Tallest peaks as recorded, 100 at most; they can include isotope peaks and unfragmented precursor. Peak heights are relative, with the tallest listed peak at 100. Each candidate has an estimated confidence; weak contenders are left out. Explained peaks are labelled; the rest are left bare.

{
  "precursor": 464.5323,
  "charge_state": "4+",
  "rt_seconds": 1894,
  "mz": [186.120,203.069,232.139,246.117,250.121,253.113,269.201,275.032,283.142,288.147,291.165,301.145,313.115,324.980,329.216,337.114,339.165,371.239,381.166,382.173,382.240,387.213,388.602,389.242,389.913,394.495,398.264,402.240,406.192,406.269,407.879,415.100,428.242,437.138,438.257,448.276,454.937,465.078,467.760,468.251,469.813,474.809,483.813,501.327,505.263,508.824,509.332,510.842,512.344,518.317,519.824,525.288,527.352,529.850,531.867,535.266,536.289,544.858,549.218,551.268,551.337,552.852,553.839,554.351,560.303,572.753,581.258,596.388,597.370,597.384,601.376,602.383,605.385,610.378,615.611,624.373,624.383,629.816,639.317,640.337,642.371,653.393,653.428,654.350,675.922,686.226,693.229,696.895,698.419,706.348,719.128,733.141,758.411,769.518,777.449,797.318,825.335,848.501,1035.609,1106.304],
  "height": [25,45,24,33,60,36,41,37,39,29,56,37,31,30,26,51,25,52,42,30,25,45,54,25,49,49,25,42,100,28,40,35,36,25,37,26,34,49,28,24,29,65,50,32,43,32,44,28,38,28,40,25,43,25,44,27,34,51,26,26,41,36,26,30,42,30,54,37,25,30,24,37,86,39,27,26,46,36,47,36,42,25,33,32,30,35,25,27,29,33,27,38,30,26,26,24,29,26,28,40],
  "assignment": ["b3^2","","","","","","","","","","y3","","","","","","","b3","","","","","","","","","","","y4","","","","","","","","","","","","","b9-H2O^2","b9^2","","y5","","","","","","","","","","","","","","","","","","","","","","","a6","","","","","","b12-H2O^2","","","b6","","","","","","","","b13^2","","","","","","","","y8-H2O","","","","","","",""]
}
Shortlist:
1. TLRPGVKLTLSALVDGKS (90%)
Modified residues: none | Calculated monoisotopic mass: 1854.0938 Da | Precursor mass error: +3.4 ppm | Backbone bonds with an ion: 6 of 17 | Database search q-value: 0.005 | Protein match: Non-selective voltage-gated ion channel VDAC2 (Vdac2, Q60930) | Taxon: Mus musculus | Observed mass: 1854.100 Da

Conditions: The origin of the sample is Mus musculus. The study builds a DIA-MS peptidomics workflow for mouse plasma, using organ-derived peptides to make empirical spectral libraries. Peptide extracts from plasma and eleven organs were acquired by DDA and DIA, used to build libraries, and then applied to plasma DIA data. Experimental condition: material: pancreas; extract: endogenous peptide extract. Prep note: protease digestion skipped. The mass spectrometer was timsTOF HT.